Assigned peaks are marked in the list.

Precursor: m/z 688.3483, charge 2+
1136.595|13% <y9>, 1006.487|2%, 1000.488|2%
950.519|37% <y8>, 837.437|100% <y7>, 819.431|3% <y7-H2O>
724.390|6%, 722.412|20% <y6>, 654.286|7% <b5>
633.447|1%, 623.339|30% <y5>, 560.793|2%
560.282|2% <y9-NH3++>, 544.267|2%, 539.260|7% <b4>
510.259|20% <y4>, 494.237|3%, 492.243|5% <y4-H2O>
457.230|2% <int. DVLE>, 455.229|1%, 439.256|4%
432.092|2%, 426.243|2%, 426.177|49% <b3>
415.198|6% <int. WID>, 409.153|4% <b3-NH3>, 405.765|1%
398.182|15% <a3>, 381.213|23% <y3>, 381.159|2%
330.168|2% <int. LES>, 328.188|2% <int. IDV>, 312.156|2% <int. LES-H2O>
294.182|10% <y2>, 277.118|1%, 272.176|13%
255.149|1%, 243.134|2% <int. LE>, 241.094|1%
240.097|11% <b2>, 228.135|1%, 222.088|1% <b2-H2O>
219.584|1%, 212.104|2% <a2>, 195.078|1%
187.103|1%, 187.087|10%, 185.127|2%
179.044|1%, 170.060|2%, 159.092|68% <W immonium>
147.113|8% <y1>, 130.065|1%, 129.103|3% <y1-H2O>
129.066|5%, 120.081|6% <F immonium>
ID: (pyro)-QQWIDVLESFK (confidence 0.99)
Intensity explained: 86%
Cleavages seen: 9 of 10
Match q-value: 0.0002

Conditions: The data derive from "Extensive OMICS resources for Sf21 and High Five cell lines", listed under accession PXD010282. The study covers Spodoptera frugiperda and Trichoplusia ni. Sample conditions: strain: High Five; material: cells; extract: tryptic peptides, high pH reversed-phase prefractionated; method: MaxQuant Andromeda peak list, HCD FTMS. The proteins were cleaved with trypsin. Where isotope peaks gave a fragment's charge, it was converted to its singly charged m/z.